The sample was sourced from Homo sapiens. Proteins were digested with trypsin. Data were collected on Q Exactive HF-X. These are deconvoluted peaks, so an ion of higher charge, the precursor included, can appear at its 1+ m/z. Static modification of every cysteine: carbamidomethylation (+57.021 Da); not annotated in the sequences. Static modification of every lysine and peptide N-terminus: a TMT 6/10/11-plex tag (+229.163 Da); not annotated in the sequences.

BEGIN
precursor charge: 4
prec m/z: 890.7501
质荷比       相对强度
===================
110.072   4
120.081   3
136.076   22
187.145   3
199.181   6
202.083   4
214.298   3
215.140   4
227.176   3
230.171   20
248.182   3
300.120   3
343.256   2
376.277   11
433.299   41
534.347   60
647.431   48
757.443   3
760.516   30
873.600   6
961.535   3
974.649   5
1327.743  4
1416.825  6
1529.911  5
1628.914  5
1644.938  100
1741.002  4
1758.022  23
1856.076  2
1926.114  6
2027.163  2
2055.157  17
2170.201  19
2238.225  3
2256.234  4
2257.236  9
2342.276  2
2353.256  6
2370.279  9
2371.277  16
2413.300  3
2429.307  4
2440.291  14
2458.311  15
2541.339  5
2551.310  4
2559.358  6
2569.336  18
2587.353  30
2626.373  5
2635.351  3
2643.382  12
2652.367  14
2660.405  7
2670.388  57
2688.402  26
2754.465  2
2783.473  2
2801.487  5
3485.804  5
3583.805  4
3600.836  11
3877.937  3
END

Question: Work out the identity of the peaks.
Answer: 376.277 is y1 +K | 433.299 is y2 +G | 534.347 is y3 +T | 647.431 is y4 +I | 760.516 is y5 +I | 873.600 is y6 +I | 974.649 is y7 +T | 343.256 is b1 +I | 757.443 is b4 +REE | 1416.825 is b8 | 1529.911 is b9 +I | 1644.938 is b10 +D | 1758.022 is b11 +L | 1926.114 is b13 +PA | 2055.157 is b14 +E | 2256.234 is b16 +NS | 2370.279 is b17 +N | 1741.002 is b11-NH3 | 2238.225 is b16-H2O | 2353.256 is b17-NH3 | 2440.291 is b18-NH3 | 2569.336 is b19-NH3 | 2670.388 is b20-NH3 | 2783.473 is b21-NH3 | 2027.163 is a14 | 2342.276 is a17 | 187.145 is TI-CO internal | 199.181 is II-CO internal | 202.083 is SN internal | 215.140 is TI internal | 227.176 is II internal | 230.171 is whole tag | 2257.236 is b16 M+1 | 2371.277 is b17 M+1

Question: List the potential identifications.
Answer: IREESNTKIDLPAENSNSETIIITGK, probability 99%